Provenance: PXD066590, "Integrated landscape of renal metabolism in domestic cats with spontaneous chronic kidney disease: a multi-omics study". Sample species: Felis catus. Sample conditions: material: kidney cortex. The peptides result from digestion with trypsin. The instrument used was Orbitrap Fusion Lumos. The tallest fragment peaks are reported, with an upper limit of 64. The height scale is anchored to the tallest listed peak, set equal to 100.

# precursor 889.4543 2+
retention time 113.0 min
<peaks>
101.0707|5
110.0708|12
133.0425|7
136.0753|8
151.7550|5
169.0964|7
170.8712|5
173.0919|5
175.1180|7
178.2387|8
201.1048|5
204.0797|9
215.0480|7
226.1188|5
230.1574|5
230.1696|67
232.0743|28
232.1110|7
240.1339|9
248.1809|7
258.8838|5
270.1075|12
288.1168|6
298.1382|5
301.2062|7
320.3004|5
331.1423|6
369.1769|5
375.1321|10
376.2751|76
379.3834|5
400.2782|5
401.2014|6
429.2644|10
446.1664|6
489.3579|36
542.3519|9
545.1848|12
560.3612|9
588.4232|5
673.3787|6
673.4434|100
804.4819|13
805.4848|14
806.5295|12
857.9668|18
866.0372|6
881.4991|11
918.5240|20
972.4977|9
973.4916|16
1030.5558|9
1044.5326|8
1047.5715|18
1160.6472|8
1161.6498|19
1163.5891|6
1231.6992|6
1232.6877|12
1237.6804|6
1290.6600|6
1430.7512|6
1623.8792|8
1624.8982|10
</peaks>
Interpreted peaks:
376.28: y1 +K[TMT6plex]
489.36: y2 +L
673.44: y4 +PS
804.48: y5 +M
918.52: y6 +N
1047.57: y7 +E
1160.65: y8 +L
1231.70: y9 +A
232.07: b2 +AC[Carbamidomethyl]
331.14: b3 +V
446.17: b4 +D
204.08: a2
173.09: int. TA
270.11: int. DTA-H2O
288.12: int. DTA
375.13: int. C[Carbamidomethyl]VD
401.20: int. DTAL
133.04: immonium C(cam)
230.17: tag ion
805.48: y5 iso1
Best candidate: AC[Carbamidomethyl]VDTALENMPSLK[TMT6plex]
Assignment confidence: very strong
Formula: C72[13C]4H129N18[15N]O25S2 | Theoretical neutral mass: 1776.8953 Da | Intensity explained: 56% | Backbone bonds with an ion: 11 of 13 | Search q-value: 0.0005 | From protein: Fatty acid synthase (FASN, A0ABI7YDG3) | Protein positions: 1381-1394 | Observed mass: 1776.894 Da | Residues the ladder does not order: A1-C2, P11-S12